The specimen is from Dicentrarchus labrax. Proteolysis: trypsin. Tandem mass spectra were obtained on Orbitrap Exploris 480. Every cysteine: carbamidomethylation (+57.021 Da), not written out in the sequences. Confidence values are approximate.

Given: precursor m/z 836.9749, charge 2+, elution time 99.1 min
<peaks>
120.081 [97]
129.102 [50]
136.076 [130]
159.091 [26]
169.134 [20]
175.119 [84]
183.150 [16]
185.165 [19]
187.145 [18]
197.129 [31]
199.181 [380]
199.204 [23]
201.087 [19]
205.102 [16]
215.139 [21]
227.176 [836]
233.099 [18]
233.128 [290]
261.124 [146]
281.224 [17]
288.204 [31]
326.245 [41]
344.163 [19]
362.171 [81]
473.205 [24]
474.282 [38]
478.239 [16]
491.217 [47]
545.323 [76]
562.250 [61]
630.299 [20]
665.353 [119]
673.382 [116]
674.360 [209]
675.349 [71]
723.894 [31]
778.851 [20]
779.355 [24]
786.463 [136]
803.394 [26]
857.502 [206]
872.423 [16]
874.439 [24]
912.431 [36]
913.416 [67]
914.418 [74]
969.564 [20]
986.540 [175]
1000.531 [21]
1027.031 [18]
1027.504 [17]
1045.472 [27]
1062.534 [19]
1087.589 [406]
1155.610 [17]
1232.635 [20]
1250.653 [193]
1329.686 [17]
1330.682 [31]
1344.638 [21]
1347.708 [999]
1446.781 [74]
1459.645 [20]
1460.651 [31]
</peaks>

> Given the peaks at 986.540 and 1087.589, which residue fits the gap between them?
The distance between the peaks is 101.049, which fits the residue mass of threonine (T), 101.048.

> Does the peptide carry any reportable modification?
No modifications to list.

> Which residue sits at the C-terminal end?
Residue: arginine (R).

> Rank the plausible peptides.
{"ILVPYTEALQAWLR": "near certain"}

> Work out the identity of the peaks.
imm Y 136.08; imm W 159.09; int. VP-CO 169.13; y1 175.12; int. VP 197.13; a2 199.18; int. EA 201.09; b2 227.18; int. PY-CO 233.13; int. PY 261.12; y2 288.20; b3 326.25; int. PYT-H2O 344.16; int. PYT 362.17; y3 474.28; int. PYTE 491.22; y4 545.32; int. PYTEA 562.25; y11-H2O++ 665.35; y5 673.38; y11++ 674.36; y12++ 723.89; y6 786.46; y7 857.50; y8 986.54; y9 1087.59; y10-H2O 1232.64; y10 1250.65; y11-H2O 1329.69; y11-NH3 1330.68; y11 1347.71; y12 1446.78